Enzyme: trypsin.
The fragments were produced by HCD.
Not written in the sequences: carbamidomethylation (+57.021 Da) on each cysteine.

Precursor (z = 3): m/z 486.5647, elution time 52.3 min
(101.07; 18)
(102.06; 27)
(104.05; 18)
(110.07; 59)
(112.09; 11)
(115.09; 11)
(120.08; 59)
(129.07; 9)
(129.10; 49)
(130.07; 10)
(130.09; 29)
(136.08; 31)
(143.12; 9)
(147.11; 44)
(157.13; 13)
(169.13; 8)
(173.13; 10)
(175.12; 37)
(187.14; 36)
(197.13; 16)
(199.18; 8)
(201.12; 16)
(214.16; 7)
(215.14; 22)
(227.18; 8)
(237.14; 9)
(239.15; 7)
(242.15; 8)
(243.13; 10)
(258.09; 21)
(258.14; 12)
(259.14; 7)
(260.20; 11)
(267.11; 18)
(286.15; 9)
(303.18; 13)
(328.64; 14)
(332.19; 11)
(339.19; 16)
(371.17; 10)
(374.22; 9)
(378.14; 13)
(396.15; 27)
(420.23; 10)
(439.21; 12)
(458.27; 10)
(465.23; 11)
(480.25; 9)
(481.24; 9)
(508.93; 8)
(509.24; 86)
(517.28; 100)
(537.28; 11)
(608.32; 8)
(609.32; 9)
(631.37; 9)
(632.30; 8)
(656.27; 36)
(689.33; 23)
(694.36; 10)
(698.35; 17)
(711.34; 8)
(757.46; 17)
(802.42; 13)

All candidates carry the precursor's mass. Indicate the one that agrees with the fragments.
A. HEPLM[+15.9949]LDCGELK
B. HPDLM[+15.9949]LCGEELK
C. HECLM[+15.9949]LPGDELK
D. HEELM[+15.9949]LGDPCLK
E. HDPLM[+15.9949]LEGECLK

The answer is D.

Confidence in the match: 0.99
Peak annotations: 517.28 [y4+] | 509.24 [b4+] | 110.07 [imm H] | 129.10 [y1-H2O+] | 147.11 [y1+] | 656.27 [b5+] | 130.09 [y1-NH3+] | 396.15 [b3+] | 102.06 [imm E] | 689.33 [y6+] | 215.14 [int. EL-CO] | 258.09 [int. PC] | 267.11 [b2+] | 104.05 [imm M] | 328.64 [b5++] | 802.42 [y7+] | 378.14 [b3-H2O+] | 260.20 [y2+] | 465.23 [p-CH4SO+++] | 371.17 [int. PCL] | 243.13 [int. EL] | 420.23 [y3+] | 481.24 [a4+] | 632.30 [y5+] | 259.14 [y4++]